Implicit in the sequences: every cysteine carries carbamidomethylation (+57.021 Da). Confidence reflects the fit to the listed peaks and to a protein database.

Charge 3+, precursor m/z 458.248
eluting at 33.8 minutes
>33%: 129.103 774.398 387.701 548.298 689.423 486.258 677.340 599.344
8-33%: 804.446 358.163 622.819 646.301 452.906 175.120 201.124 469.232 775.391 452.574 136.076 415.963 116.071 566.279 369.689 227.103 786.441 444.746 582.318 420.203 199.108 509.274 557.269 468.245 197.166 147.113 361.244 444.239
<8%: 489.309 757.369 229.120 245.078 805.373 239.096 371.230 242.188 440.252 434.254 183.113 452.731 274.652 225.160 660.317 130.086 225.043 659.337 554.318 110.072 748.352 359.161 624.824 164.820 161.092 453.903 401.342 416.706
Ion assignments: 129.103 y1-H2O; 774.398 y6; 387.701 y6++; 548.298 y4; 486.258 b4; 677.340 y5; 599.344 b5; 358.163 int(LED); 622.819 y10++; 452.906 prec-NH3+++ isotope; 201.124 int(DL-CO); 469.232 b4-NH3; 452.574 prec-NH3+++; 566.279 y9++; 227.103 int(PE); 582.318 b5-NH3; 199.108 int(PE-CO); 557.269 y9-H2O++; 468.245 b4-H2O; 147.113 y1; 444.239 y7++; 757.369 y6-NH3; 229.120 int(DL); 245.078 int(ED); 371.230 b3; 242.188 b2; 434.254 y3; 274.652 y4++; 225.160 b2-NH3; 660.317 y5-NH3; 130.086 y1-NH3; 659.337 y5-H2O
Peptide candidates:
#1 KLEDLPENMRK 0.99
Modifications: none
Backbone bonds with an ion: 9 of 10
From protein: Protein TASOR (TASOR, Q9UK61)
Protein positions: 713-723
Taxon: Homo sapiens
Precursor neutral mass: 1371.722 Da

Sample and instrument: The material is from Homo sapiens. Conditions of this sample: treatment: SP1 motif DNA; method: label-free; reduction/alkylation: TCEP and MMTS. Digestion enzyme: trypsin. Tandem mass spectra were obtained by HCD.